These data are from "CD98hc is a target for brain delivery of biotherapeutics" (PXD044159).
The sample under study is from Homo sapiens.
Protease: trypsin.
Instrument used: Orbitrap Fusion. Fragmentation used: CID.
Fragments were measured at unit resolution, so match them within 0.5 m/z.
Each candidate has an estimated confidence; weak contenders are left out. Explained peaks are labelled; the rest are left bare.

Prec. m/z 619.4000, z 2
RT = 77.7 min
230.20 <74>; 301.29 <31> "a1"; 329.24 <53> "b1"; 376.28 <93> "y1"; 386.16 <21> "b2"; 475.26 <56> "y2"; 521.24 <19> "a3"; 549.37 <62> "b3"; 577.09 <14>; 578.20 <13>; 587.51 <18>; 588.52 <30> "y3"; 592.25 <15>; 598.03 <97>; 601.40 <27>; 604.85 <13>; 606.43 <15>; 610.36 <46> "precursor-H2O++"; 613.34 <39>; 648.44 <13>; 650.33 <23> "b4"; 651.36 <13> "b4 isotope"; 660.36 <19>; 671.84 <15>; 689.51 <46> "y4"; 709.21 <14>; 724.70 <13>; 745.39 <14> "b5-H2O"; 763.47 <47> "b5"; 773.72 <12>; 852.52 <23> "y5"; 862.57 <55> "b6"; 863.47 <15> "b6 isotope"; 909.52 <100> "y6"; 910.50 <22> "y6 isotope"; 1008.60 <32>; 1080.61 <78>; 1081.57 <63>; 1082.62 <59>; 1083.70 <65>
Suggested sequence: [+229.1629]-VGYTLVK[+229.1629]
Probability correct: 0.99
PTMs: a TMT 6/10/11-plex tag on the N-terminus and a TMT 6/10/11-plex tag on K7
Formula: C53[13C]8H102N10[15N]2O14
Monoisotopic mass: 1236.7848 Da
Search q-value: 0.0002
Protein: Collagen alpha-6(IV) chain (COL4A6, Q14031)
Protein positions: 1466-1472
Species: Homo sapiens
Residues the ladder does not order: none